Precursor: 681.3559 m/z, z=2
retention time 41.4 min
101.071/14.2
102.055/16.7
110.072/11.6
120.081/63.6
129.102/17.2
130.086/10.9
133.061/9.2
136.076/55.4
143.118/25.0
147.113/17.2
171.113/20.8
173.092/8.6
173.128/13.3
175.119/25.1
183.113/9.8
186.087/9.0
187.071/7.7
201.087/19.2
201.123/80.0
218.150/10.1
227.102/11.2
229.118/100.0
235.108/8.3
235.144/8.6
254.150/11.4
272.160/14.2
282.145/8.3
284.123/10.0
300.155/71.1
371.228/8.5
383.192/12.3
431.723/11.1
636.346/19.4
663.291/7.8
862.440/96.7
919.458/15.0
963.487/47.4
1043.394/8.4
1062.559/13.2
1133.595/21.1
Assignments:
175.119 y1 +R
636.346 y5
862.440 y7 +PE
431.723 y7(2+)
963.487 y8 +T
1062.559 y9 +V
1133.595 y10 +A
229.118 b2 +VE
300.155 b3 +A
282.145 b3-18
201.123 a2
272.160 a3
143.118 internal AV-28
171.113 internal AV
173.092 internal EA-28
187.071 internal EG
201.087 internal EA
227.102 internal PE
284.123 internal PEG
101.071 imm(Q)
102.055 imm(E)
136.076 imm(Y)
Possible identities: {"VEAVTPEGLQYR": 0.99}
Modifications: none
Calculated mass: 1360.6987 Da
Precursor error: -1.1 ppm
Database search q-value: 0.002
Protein: Type 2 NADH dehydrogenase (Synpcc7942_0198, Q31RT9)
Residues: 242-253
Organism: Synechococcus elongatus
Measured neutral mass: 1360.697 Da
Cleavage: one end was not made by the enzyme
Residues whose order the peaks leave open: V1-E2, P6-E7, G8-Y11

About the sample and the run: The sample analysed here came from Synechococcus elongatus PCC 7942 = FACHB-805. Experimental condition: strain: PCC 7942; material: isolated thylakoid membranes; genotype: wild type; medium: BG11; treatment: growth light (40 µmol photons m-2 s-1); time: 14 days. Digestion protease: trypsin. The mass spectrometer used for acquisition was Q Exactive.